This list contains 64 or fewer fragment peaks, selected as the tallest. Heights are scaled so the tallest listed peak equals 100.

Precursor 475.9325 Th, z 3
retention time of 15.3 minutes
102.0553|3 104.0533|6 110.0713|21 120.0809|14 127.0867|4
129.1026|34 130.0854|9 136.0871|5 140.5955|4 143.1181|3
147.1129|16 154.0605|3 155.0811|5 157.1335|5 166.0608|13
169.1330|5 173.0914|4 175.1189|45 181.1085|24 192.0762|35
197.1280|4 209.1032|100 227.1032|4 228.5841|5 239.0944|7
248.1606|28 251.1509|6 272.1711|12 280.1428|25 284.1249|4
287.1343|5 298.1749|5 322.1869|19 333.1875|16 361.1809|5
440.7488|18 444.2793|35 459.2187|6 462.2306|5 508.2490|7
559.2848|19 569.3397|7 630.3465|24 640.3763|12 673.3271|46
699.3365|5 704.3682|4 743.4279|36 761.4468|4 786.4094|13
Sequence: AKVAQAALGGPESAR, secure
Theoretical neutral mass: 1424.7736 Da
Bonds covered: 7 of 14
Protein match: Methylcrotonyl-CoA carboxylase carboxyl transferase subunit (CCNA_02252, A0A0H3CBL1)
Organism: Caulobacter vibrioides
Precursor neutral mass: 1424.776 Da
Peak identities:
ion	m/z
immonium E	102.0553
y1	175.1189
y5²⁺	280.1428
internal GPE	284.1249
y3	333.1875
y4	462.2306
y5	559.2848
b6	569.3397
b7	640.3763
y7	673.3271
y8	786.4094

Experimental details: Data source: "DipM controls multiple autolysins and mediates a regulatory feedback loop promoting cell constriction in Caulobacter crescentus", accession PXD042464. Derived from Caulobacter vibrioides. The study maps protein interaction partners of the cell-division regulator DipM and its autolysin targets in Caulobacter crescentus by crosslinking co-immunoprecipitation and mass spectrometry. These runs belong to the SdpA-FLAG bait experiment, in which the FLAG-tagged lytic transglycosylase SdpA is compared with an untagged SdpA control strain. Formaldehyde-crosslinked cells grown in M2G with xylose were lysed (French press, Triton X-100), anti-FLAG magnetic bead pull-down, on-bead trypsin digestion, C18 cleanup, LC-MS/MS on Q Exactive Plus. Sample details: strain: NA1000 derivative; material: cells; extract: anti-FLAG co-immunoprecipitation after formaldehyde crosslinking. Proteolysis: trypsin. Mass spectrometer: Q Exactive Plus. Fragmentation method: HCD.